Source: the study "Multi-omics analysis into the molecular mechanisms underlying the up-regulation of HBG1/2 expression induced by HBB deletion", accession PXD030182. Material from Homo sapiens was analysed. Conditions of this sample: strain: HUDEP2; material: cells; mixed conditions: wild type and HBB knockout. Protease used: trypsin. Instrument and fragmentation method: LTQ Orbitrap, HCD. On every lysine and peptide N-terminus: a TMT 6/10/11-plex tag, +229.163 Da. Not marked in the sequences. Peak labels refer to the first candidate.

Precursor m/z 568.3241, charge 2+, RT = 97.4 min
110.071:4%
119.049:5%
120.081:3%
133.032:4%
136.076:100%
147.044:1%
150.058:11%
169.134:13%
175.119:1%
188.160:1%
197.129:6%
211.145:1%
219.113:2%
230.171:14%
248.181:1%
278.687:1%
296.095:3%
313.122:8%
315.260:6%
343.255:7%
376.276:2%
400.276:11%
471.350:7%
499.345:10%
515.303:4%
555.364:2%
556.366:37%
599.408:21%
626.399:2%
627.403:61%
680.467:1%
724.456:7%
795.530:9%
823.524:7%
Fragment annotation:
136.076,imm Y
150.058,y1+
169.134,internal PV-CO
197.129,internal PV
230.171,tag ion
313.122,y2+
315.260,a1+
343.255,b1+
400.276,b2+
471.350,a3+
499.345,b3+
556.366,b4+
599.408,a5+
627.403,b5+
724.456,b6+
795.530,a7+
823.524,b7+
Best candidate: IGVGAPVYM
Estimated probability: 0.99
Formula: C50[13C]4H87N10[15N]O13S | Mass error: +2.3 ppm | Intensity explained: 90% | Backbone bonds with an ion: 8 of 8 | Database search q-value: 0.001 | Taxon: Homo sapiens | Termini: one end was not made by the enzyme